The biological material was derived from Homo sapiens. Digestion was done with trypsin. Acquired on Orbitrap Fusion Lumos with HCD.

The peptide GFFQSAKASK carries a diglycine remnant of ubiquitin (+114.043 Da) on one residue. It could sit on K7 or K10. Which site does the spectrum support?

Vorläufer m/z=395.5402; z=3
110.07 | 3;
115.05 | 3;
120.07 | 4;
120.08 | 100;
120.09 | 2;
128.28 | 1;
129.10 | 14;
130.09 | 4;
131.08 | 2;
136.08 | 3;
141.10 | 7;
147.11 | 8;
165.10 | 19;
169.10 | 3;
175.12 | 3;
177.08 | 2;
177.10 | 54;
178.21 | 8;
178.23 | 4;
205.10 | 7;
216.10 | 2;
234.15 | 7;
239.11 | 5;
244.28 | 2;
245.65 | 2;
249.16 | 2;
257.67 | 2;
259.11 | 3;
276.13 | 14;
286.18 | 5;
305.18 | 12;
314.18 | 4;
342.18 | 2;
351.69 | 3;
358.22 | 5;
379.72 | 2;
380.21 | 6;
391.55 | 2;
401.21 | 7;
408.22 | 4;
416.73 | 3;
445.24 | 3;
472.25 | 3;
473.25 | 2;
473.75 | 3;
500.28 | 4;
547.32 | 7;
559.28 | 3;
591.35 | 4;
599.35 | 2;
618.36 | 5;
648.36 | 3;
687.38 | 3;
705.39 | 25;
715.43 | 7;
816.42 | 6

Site assignment: K7 (GFFQSAK(gg)ASK). K7 fits y_1 at 147.11, y_2 at 234.15 and y_3 at 305.18; the alternative, K10, fails to.

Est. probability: 0.99
Annotated peaks:
immonium F 120.08
y_1-18 129.10
y_1-17 130.09
y_1 147.11
a_2 177.10
b_2 205.10
QS internal 216.10
y_2 234.15
FQ internal 276.13
y_3 305.18
SAK(gg) internal 401.21
y_7-18(2+) 408.22
SAK(gg)A internal 472.25
y_4 547.32
y_5 618.36
y_6-18 687.38
y_6 705.39
y_7-17 816.42